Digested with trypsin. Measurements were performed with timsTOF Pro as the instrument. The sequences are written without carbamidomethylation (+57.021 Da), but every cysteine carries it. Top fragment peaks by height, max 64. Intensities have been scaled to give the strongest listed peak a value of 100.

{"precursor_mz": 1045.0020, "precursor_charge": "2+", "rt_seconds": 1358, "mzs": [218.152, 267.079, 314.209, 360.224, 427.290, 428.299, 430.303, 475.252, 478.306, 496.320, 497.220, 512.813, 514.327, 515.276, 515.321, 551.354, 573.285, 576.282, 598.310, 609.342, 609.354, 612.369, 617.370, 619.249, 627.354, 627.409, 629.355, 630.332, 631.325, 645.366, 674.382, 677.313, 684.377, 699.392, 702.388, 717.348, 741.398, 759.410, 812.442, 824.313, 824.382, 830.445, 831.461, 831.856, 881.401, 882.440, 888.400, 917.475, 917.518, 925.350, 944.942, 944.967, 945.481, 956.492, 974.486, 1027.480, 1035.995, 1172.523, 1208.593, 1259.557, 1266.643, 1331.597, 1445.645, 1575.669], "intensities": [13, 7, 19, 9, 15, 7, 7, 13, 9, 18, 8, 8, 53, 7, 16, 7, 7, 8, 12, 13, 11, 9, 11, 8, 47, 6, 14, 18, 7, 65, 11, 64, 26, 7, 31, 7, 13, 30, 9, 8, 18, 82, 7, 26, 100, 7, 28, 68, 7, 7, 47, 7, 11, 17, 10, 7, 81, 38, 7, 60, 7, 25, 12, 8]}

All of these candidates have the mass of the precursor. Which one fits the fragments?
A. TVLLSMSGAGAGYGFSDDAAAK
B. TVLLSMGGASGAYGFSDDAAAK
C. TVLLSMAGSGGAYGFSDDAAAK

(B)
b and y ions with a match: 17 for A, 22 for B and 18 for C.

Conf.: almost certain, 99%
Ions assigned: y2 = 218.152 | b3 = 314.209 | y4 = 360.224 | b4 = 427.290 | y5 = 475.252 | b5-H2O = 496.320 | b5 = 514.327 | a6 = 617.370 | b6-H2O = 627.354 | b6 = 645.366 | y7 = 677.313 | b7-H2O = 684.377 | b7 = 702.388 | b8-H2O = 741.398 | b8 = 759.410 | b9-H2O = 812.442 | y8 = 824.382 | b9 = 830.445 | y18(2+) = 831.856 | y9 = 881.401 | y19(2+) = 888.400 | b10 = 917.475 | y20(2+) = 944.942 | b11-H2O = 956.492 | b11 = 974.486 | p-H2O(2+) = 1035.995 | y12 = 1172.523 | b13 = 1208.593 | y13 = 1259.557 | y17 = 1575.669